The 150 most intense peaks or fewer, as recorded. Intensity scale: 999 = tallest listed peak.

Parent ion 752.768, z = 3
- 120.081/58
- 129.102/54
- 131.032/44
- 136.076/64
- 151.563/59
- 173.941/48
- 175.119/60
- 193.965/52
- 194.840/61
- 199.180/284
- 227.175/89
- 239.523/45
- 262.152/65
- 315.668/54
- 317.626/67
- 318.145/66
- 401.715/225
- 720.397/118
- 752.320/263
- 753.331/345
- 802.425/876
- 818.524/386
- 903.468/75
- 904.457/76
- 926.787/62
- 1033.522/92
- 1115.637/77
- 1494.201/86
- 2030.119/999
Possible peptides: {"LIVARPPAPPVLETPPQASFR": "good, 90%"}
Calculated monoisotopic mass: 2255.2790 Da; Matched intensity: 63%; Cleavages seen: 5 of 20; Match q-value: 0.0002; Protein match: Fasciclin-3 isoform X1 (LOC113502553, A0A7E5WGW6); Neutral mass: 2255.282 Da; Order taken from the database: V3-A8, P9-E13, P15-F20
Peaks accounted for:
ion	m/z
Imm-F	120.081
y1	175.119
a2	199.180
b2	227.175
y7++	401.715
y7	802.425
b8	818.524
y8	903.468
y19	2030.119

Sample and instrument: The study covers Spodoptera frugiperda and Trichoplusia ni. Conditions of this sample: strain: High Five; material: cells; extract: tryptic peptides, high pH reversed-phase prefractionated; method: MaxQuant Andromeda peak list, HCD FTMS. Digestion protease: trypsin. Processing: isotope clusters collapsed and converted to charge 1; other peaks left as measured.